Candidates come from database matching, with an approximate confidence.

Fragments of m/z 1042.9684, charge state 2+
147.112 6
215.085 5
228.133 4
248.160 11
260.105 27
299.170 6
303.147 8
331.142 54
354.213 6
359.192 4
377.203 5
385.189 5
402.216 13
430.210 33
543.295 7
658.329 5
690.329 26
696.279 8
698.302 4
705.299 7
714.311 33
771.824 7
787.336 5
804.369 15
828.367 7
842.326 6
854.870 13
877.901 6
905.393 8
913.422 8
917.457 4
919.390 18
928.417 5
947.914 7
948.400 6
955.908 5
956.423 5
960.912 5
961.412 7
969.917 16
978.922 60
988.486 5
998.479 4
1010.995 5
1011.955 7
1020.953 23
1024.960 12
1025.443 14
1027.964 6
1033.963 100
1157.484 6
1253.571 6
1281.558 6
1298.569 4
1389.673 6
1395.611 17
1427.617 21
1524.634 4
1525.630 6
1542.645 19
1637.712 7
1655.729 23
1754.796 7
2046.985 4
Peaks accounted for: none
Peptide call: no confident match
Measured neutral mass: 2083.922 Da

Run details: The study covers Homo sapiens and Mus musculus. Digestion enzyme: trypsin. The instrument used was Q Exactive.